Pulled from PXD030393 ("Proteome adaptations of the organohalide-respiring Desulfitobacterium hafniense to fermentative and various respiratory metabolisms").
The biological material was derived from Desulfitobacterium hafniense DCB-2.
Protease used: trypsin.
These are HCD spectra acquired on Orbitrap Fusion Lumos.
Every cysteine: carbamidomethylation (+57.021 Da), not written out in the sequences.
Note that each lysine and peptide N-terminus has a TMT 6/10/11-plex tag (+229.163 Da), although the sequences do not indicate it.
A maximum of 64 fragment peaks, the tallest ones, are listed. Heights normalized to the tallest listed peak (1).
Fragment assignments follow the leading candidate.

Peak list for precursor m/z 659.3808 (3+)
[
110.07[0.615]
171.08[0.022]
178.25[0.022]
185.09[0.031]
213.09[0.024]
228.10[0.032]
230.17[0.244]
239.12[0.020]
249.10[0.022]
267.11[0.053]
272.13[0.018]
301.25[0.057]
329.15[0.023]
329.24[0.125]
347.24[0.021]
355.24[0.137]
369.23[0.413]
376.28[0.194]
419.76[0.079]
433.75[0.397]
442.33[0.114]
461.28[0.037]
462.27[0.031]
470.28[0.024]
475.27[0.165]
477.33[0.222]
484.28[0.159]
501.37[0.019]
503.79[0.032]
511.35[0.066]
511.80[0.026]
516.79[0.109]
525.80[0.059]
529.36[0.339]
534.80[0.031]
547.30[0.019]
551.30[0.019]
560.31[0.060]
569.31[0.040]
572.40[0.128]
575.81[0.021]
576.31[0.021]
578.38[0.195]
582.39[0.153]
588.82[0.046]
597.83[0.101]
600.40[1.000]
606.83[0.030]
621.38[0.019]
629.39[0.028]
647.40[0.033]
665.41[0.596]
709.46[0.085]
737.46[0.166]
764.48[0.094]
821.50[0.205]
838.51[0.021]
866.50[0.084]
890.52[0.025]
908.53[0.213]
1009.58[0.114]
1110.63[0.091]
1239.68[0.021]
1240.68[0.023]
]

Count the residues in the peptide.
The peptide has 15 residues.

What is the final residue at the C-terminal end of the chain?
That is lysine (K).

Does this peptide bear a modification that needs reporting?
Negative.

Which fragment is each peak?
376.28	y1 +K
477.33	y2 +T
578.38	y3 +T
665.41	y4 +S
764.48	y5 +V
821.50	y6 +G
908.53	y7 +S
1009.58	y8 +T
1110.63	y9 +T
1239.68	y10 +E
329.24	b1 +V
442.33	b2 +I
529.36	b3 +S
600.40	b4 +A
737.46	b5 +H
369.23	b5^2
866.50	b6 +E
433.75	b6^2
484.28	b7^2 +T
534.80	b8^2 +T
606.83	b10^2 +SG
647.40	y4-18
890.52	y7-18
547.30	y9-17^2
511.35	b3-18
582.39	b4-18
475.27	b7-18^2
525.80	b8-18^2
569.31	b9-18^2
597.83	b10-18^2
301.25	a1
501.37	a3
572.40	a4
709.46	a5
838.51	a6
239.12	int(HE-28)
249.10	int(HE-18)
267.11	int(HE)
110.07	immonium H
230.17	whole tag
1240.68	y10 isotope

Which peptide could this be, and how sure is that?
VISAHETTSGVSTTK
Match confidence: near certain
Lower-ranked matches: none found

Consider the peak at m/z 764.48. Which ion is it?
The signal at m/z 764.48 corresponds to y5, namely the last 5 residues (VSTTK), charge 1+.

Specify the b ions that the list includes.
b1, b2, b3, b4, b5, b6, b7, b8 and b10.